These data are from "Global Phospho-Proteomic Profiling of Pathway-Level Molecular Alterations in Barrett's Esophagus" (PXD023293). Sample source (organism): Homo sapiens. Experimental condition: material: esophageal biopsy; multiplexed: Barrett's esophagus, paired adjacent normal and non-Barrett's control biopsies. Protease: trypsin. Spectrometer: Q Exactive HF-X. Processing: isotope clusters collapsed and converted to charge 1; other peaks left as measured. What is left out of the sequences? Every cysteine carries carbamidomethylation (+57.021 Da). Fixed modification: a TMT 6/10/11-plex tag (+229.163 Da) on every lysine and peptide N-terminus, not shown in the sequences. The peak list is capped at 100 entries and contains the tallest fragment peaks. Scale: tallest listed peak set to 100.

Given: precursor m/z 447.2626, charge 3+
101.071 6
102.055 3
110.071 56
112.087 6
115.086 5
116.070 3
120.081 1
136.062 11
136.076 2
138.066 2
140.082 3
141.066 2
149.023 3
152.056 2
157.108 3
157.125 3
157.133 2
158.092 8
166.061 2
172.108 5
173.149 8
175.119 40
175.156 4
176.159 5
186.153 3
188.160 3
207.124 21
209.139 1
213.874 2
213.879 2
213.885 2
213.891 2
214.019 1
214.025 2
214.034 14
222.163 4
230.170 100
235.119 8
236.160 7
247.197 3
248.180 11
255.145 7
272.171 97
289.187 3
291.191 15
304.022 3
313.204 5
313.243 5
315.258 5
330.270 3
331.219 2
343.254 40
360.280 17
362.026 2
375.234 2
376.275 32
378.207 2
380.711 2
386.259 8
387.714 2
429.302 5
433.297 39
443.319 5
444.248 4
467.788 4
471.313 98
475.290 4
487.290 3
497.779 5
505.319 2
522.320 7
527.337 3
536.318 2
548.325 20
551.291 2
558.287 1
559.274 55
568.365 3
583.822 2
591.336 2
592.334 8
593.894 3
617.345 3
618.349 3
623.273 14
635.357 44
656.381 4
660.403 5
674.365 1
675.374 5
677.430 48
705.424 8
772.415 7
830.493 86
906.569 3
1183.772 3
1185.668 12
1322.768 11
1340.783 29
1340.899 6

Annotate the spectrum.
376.275 y1; 433.297 y2; 548.325 y3; 635.357 y4; 772.415 y5; 343.254 b1; 471.313 b2; 568.365 b3; 705.424 b4; 617.345 y4-H2O; 315.258 a1; 443.319 a2; 677.430 a4; 101.071 imm Q; 110.071 imm H; 230.170 whole tag

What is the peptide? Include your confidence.
1. LQPHSN(+0.98)GK	99%

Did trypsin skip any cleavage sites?
There are none.

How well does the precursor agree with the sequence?
The mass error is -0.1 ppm, as the calculated m/z is 447.2627.

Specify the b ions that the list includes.
b1, b2, b3 and b4.

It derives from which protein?
Mevalonate kinase (MVK, Q03426), residues 41 to 48.